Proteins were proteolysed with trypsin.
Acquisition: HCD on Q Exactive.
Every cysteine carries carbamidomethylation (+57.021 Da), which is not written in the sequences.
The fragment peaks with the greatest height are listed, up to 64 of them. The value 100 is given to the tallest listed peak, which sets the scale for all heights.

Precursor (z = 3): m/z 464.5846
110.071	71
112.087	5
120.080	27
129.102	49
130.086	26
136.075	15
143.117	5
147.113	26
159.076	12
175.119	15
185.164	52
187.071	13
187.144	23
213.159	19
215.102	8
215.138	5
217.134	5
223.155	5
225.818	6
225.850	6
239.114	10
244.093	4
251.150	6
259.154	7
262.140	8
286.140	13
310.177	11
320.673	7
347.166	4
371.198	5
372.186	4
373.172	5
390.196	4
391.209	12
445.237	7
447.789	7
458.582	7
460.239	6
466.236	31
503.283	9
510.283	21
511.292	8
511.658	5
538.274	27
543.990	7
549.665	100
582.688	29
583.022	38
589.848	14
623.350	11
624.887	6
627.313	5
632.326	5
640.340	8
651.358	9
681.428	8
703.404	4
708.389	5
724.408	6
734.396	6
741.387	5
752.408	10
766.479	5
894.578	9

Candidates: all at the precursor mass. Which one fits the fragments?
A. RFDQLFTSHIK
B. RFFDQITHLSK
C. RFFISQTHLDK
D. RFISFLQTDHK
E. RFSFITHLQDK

E. Matched b and y ions stand at 1 for A, 1 for B, 5 for C, 4 for D and 13 for E.

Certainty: confident
Peak identities: immonium H (110.071), immonium R-NH3 (112.087), immonium F (120.080), y1-H2O+ (129.102), y1-NH3+ (130.086), y1+ (147.113), y2+ (262.140), y5++ (320.673), y6++ (371.198), y3-H2O+ (372.186), y3-NH3+ (373.172), y3+ (390.196), b3+ (391.209), b7++ (445.237), p-H2O+++ (458.582), y4+ (503.283), a4+ (510.283), b4+ (538.274), y5+ (640.340), b5+ (651.358), a6+ (724.408), b6-H2O+ (734.396), y6+ (741.387), b6+ (752.408)